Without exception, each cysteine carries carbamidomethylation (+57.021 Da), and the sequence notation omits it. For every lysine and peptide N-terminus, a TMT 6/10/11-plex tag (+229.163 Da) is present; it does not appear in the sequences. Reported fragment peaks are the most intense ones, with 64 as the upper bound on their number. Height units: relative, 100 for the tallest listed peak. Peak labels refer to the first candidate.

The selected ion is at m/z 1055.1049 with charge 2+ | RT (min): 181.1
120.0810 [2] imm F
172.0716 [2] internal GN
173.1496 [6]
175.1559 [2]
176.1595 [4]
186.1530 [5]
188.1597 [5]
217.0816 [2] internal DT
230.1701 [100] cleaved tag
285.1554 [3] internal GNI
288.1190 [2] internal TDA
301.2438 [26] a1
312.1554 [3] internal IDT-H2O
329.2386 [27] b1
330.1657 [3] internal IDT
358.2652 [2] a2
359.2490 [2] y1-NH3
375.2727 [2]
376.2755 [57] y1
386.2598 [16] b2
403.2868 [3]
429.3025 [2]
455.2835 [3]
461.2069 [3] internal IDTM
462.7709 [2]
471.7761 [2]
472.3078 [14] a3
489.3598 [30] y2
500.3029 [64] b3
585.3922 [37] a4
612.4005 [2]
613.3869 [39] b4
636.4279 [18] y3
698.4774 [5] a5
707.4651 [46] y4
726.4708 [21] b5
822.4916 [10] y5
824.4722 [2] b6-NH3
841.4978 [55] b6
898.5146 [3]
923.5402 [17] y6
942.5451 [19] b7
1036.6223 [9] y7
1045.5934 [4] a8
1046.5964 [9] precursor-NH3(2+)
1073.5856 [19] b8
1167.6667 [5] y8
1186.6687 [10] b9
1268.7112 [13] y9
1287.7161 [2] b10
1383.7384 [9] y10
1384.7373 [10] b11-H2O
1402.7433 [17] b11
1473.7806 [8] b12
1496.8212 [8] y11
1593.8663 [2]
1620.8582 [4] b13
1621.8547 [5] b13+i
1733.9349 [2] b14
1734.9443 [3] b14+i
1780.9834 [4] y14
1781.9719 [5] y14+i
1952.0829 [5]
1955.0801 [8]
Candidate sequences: {"VGNIIDTMITDAFLK": 0.99}
PTMs: only the fixed ones | Elemental formula: C90[13C]8H163N19[15N]2O27S | Mass error: -0.2 ppm | Share of listed intensity explained: 93% | Source protein: Deoxynucleoside triphosphate triphosphohydrolase SAMHD1 (SAMHD1, Q9Y3Z3) | Location: 378-392 | Taxon: Homo sapiens | Measured neutral mass: 2108.195 Da

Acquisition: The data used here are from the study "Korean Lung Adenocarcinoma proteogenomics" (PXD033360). Derived from Homo sapiens. Experimental condition: material: lung tissue; clinical group: never-smoker lung adenocarcinoma without EGFR or ALK alteration; extract: tryptic peptides, high-pH reversed-phase fraction, global proteome; fraction: 20. For digestion, trypsin was used. Spectra were acquired by HCD fragmentation; the instrument was Q Exactive.